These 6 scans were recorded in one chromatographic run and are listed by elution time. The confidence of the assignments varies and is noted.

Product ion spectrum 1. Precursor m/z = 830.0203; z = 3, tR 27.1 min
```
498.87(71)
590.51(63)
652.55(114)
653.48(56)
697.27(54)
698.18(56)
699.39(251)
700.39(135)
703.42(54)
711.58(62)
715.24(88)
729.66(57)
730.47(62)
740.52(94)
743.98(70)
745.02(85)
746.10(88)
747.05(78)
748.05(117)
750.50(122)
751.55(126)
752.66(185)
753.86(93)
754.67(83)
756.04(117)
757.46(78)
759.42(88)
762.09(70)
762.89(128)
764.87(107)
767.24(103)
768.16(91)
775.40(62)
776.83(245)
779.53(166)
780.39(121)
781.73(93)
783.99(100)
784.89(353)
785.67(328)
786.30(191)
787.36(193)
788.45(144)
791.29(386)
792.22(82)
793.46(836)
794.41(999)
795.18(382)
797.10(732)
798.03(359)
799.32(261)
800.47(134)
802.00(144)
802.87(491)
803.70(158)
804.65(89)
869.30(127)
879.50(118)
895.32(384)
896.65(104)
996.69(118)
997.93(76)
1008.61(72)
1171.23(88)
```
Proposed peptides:
#1 RPTETNPVTSNS[+79.9663]DEEC[+58.0055]NETVK [60%]
#2 RPTETNPVTS[+79.9663]NSDEEC[+58.0055]NETVK [25%]
#3 another sequence or form [15%]
Peaks accounted for, assuming the first:
m/z 498.87: b9^2
m/z 699.39: b6
m/z 700.39: b6 iso1
m/z 703.42: y11^2
m/z 740.52: b13^2
m/z 751.55: y6
m/z 756.04: b14-H3PO4^2
m/z 869.30: b15^2
m/z 895.32: y15^2 or b8
m/z 996.69: b9

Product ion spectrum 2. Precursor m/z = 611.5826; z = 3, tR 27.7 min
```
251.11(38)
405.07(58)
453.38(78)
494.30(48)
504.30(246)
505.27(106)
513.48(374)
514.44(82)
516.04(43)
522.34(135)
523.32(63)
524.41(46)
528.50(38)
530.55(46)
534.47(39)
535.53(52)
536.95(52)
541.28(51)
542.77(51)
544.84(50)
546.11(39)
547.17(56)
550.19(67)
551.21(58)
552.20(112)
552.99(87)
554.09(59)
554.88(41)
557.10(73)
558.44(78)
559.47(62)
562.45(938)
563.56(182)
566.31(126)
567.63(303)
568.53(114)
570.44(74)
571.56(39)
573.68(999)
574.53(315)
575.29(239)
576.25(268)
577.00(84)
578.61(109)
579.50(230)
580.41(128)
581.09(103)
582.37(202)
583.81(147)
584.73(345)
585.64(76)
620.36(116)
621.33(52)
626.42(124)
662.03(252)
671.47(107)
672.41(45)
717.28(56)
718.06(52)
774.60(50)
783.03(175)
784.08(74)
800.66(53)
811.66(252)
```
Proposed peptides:
#1 NPGNQAAY(ph)EHFETM(ox)K [95%]
Modified residues: phosphorylation on Y8 and oxidation on M14
Order not fixed by the main ion series: N4-Q5, A7-E9, F11-K15
Peaks accounted for:
m/z 251.11: b3-H2O
m/z 504.30: b9-H2O^2
m/z 513.48: b9^2
m/z 522.34: y12^3
m/z 573.68: y14^3
m/z 626.42: y9^2
m/z 662.03: y10^2
m/z 671.47: y5
m/z 672.41: y5 iso1
m/z 783.03: y12^2
m/z 811.66: y13^2

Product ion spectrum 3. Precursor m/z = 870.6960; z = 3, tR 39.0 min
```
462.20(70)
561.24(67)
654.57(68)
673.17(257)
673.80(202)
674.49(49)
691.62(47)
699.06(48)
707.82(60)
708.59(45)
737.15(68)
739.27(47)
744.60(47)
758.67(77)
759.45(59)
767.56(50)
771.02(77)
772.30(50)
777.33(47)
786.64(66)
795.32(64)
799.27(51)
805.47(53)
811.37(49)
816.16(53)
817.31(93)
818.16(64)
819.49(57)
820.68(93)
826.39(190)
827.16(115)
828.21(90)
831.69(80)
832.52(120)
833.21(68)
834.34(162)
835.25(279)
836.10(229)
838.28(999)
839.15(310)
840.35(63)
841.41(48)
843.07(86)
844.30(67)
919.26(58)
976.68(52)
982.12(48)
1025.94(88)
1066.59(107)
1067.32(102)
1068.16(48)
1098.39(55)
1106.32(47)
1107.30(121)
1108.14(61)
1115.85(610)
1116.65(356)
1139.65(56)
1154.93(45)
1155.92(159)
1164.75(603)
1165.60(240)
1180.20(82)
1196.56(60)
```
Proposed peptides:
#1 GPGAPGLAHLQES(ph)QAGSDT(ph)DVEEGK [35%]
#2 GPGAPGLAHLQESQAGS(ph)DT(ph)DVEEGK [25%]
#3 GPGAPGLAHLQES(ph)QAGS(ph)DTDVEEGK [25%]
Peaks accounted for, assuming the first:
m/z 462.20: y4
m/z 561.24: y5
m/z 699.06: b15-H3PO4^2
m/z 771.02: b17-H3PO4^2
m/z 838.28: p-H3PO4^3
m/z 976.68: b20-H3PO4^2
m/z 982.12: y18-H3PO4^2
m/z 1067.32: y20-H3PO4^2
m/z 1098.39: y10-H2O
m/z 1115.85: y20^2
m/z 1139.65: b22^2
m/z 1154.93: b23-H3PO4^2
m/z 1164.75: y21^2

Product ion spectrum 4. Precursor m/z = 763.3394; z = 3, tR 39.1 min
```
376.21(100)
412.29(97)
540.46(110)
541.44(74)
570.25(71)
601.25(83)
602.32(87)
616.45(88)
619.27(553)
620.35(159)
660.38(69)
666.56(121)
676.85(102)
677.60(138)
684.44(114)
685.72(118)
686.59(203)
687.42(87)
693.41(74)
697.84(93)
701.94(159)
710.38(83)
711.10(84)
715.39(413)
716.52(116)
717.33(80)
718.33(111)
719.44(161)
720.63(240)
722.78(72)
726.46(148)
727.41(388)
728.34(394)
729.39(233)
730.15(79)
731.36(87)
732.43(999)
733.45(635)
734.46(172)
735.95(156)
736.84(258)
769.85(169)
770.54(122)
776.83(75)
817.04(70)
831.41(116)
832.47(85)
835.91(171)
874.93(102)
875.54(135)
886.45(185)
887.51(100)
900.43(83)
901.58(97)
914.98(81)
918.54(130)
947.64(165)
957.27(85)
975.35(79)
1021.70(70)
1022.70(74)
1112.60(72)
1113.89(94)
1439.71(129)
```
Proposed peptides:
#1 VLQAQGSSDPEEESVLY(ph)SNR [90%]
#2 VLQAQGSSDPEEESVLYS(ph)NR [10%]
Modified residues: phosphorylation on Y17
Order not fixed by the main ion series: V1-A4, G6-S7, S8-D9, P10-E11, S18-R20
Peaks accounted for, assuming the first:
m/z 376.21: y3
m/z 412.29: b4
m/z 540.46: b5
m/z 601.25: y4-H2O
m/z 602.32: y4-NH3
m/z 619.27: y4
m/z 620.35: y4 iso1
m/z 676.85: b13-H2O^2
m/z 684.44: b7
m/z 701.94: y11^2
m/z 715.39: y5-NH3
m/z 716.52: y5-NH3 iso1
m/z 720.63: b14-H2O^2
m/z 732.43: y5
m/z 831.41: y6
m/z 874.93: y15^2
m/z 886.45: b9
m/z 887.51: b9 iso1
m/z 900.43: y7-H2O
m/z 918.54: y7
m/z 957.27: b17^2
m/z 1112.60: b11
m/z 1439.71: b14-H2O

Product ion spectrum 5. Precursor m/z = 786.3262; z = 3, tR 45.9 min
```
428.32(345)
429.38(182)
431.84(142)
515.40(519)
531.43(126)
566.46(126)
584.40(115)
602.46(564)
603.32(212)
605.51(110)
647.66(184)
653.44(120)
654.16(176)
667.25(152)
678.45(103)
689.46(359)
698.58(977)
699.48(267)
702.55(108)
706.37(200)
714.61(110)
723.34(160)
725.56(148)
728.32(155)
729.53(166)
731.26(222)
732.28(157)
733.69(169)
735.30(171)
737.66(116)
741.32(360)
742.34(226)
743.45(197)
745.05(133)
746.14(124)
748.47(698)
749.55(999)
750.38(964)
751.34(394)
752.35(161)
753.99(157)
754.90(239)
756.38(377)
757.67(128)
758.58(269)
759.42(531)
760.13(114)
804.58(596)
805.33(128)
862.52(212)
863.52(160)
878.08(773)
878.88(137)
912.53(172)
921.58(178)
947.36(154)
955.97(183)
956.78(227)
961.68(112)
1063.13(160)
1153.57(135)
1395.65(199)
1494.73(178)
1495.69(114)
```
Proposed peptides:
#1 APYTC[+58.0055]GGDSDQY[+79.9663]VLM[+15.9949]SSPVGR [70%]
#2 APY[+79.9663]TC[+58.0055]GGDSDQYVLM[+15.9949]SSPVGR [10%]
#3 APYT[+79.9663]C[+58.0055]GGDSDQYVLM[+15.9949]SSPVGR [5%]
#4 another sequence or form [15%]
Peaks accounted for, assuming the first:
m/z 428.32: y4
m/z 431.84: y8^2
m/z 515.40: y5
m/z 584.40: y6-H2O
m/z 602.46: y6
m/z 603.32: y6 iso1
m/z 698.58: b12^2
m/z 748.47: b13^2
m/z 749.55: y7
m/z 862.52: y8
m/z 961.68: y9
m/z 1153.57: b11

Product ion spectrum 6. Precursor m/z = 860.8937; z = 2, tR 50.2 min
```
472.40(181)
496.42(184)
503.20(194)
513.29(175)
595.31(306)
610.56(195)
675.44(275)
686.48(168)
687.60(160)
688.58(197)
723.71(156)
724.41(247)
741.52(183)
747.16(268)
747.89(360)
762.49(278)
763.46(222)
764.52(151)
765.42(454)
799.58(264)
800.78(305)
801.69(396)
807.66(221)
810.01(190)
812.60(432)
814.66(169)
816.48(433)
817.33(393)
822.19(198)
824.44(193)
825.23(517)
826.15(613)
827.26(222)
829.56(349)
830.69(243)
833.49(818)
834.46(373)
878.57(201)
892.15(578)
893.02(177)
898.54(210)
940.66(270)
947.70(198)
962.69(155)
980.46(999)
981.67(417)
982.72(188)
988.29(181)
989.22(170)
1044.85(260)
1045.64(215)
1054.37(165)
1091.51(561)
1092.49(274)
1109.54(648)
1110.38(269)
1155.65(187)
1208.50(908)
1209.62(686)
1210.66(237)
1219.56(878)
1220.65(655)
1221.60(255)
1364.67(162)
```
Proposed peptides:
#1 LNEGVVEFASY(ph)GDLK [95%]
Modified residues: phosphorylation on Y11
Order not fixed by the main ion series: L1-E3, G4-V5, Y11-K15
Peaks accounted for:
m/z 496.42: b5-NH3
m/z 513.29: b5
m/z 675.44: y5
m/z 724.41: b7-NH3
m/z 741.52: b7
m/z 762.49: y6
m/z 833.49: y7
m/z 834.46: y7 iso1
m/z 980.46: y8
m/z 1109.54: y9
m/z 1110.38: y9 iso1
m/z 1208.50: y10
m/z 1209.62: y10 iso1
m/z 1364.67: y12

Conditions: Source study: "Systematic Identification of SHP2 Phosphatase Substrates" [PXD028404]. The sample originates from Homo sapiens. The study identifies direct substrates of the tyrosine phosphatase SHP2 (PTPN11) by combining three phosphoproteomic experiments in SHP2-knockout HEK293 cells re-expressing wild-type or substrate-trapping (C459S/D425A) SHP2 after EGF stimulation. The experiments are pull-down of the trapping mutant complex, global phosphotyrosine profiling, and an in vitro dephosphorylation assay of vanadate-released trapped substrates. DOK1 pull-downs were used for validation. EGF-stimulated HEK293 cells; tryptic digestion; phosphopeptides enriched by PolyMAC after immunoprecipitation, or by PT66 pY antibody plus PolyMAC for global analysis; LC-MS/MS on LTQ Orbitrap Velos; Proteome Discoverer 2.2. Sample conditions: strain: HEK293 SHP2 knockout; material: cells; genotype: SHP2 C459S/D425A substrate-trapping mutant; treatment: EGF; extract: global, PT66 phosphotyrosine antibody and PolyMAC enrichment. Proteins were digested with trypsin. Setup: LTQ Orbitrap Velos, CID. Fragments were measured at unit resolution, so match them within 0.5 m/z.